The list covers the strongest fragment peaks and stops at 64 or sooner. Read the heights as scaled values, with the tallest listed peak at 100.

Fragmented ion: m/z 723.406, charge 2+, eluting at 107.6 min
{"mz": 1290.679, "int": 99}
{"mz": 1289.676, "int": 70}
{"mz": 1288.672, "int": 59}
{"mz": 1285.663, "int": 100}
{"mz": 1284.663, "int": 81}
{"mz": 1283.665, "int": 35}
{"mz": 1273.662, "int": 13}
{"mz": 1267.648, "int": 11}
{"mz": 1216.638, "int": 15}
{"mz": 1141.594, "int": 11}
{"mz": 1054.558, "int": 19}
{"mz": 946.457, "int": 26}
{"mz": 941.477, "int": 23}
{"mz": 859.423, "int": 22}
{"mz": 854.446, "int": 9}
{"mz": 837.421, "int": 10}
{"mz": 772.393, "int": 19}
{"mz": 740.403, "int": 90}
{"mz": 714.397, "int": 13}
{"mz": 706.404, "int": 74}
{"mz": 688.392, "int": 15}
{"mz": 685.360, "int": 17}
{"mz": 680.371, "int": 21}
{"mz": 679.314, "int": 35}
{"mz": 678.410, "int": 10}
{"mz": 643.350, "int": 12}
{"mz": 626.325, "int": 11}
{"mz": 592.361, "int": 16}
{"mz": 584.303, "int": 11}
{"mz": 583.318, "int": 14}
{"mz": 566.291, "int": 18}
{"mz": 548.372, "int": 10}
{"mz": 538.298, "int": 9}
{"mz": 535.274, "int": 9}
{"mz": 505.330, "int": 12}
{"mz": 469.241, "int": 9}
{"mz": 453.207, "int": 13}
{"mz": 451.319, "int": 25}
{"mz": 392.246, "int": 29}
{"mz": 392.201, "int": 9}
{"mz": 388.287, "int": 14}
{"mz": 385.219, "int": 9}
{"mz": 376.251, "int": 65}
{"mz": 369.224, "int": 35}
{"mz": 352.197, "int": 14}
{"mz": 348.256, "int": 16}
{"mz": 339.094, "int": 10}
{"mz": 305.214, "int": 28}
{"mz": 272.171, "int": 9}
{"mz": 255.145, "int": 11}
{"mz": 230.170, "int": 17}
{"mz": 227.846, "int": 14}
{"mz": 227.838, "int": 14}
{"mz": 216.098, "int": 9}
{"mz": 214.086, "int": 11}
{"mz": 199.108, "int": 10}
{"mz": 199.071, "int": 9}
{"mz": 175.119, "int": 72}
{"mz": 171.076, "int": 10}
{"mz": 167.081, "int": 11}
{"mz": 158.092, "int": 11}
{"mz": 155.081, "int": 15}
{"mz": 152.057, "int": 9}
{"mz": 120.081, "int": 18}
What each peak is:
175.119 → y1 +R
643.350 → y6
740.403 → y7 +P
854.446 → y8 +N
941.477 → y9 +S
1054.558 → y10 +I
392.246 → b1 +[+304.2071]-S
505.330 → b2 +I
592.361 → b3 +S
706.404 → b4 +N
158.092 → y1-NH3
385.219 → y3-NH3
626.325 → y6-NH3
837.421 → y8-NH3
688.392 → b4-H2O
678.410 → a4
714.397 → parent-H2O²⁺
453.207 → int. PPGSN
469.241 → int. PGSNL
566.291 → int. PPGSNL
305.214 → intact tag
Best hit: [+304.2071]-SISNPPGSNLR, confident, 99%
Modifications: a TMTpro tag on the N-terminus
Molecular formula: C55[13C]7H105N17[15N]2O20
Theoretical neutral mass: 1444.7959 Da
Share of listed intensity explained: 33%
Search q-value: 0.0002
Species: Homo sapiens
Residues the ladder does not order: P6-L10

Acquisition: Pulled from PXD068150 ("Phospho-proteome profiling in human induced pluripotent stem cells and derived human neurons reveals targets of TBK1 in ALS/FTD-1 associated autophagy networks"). The material is from Homo sapiens. The sample: method: TMTpro 18-plex, Orbitrap HCD MS2. Enzyme used for proteolysis: trypsin. MS/MS fragmentation: HCD.